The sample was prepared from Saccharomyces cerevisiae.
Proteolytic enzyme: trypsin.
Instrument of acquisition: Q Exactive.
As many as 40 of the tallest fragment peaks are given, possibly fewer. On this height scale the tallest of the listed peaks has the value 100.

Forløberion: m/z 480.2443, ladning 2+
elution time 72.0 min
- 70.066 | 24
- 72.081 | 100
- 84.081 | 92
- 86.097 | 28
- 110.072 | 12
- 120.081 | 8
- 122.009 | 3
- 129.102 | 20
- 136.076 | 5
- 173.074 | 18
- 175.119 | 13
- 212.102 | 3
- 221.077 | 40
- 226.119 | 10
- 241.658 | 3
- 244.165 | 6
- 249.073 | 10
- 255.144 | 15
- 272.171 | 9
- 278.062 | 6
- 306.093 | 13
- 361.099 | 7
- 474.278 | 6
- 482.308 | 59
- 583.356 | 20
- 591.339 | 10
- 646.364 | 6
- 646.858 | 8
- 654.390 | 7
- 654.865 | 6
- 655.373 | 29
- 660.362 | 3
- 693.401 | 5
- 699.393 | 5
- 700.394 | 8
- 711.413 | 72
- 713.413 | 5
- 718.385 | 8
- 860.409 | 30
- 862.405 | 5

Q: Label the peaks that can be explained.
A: Imm-V 72.081, y7 711.413, y4 482.308, a2 221.077, y8 860.409, Imm-L/I 86.097, Imm-P 70.066, y5 583.356, y2-NH3 255.144, y1 175.119, b3 306.093, b2 249.073, y2 272.171, y6 654.390, int. C[Methylthio]GA 278.062, y7-H2O 693.401, y4^2+ 241.658

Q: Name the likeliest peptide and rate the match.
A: VC[Methylthio]GATPLPR
Chance of being right: 0.99

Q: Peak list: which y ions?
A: y1, y2, y4, y5, y6, y7 and y8.

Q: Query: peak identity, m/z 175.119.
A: The peak at m/z 175.119 comes from y1, that is, the last residue (R), charge 1+.

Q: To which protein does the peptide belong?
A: T-complex protein 1 subunit theta (CCT8, P47079), residues 335 to 343.

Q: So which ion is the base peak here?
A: m/z 72.081: Imm-V, the immonium ion of valine.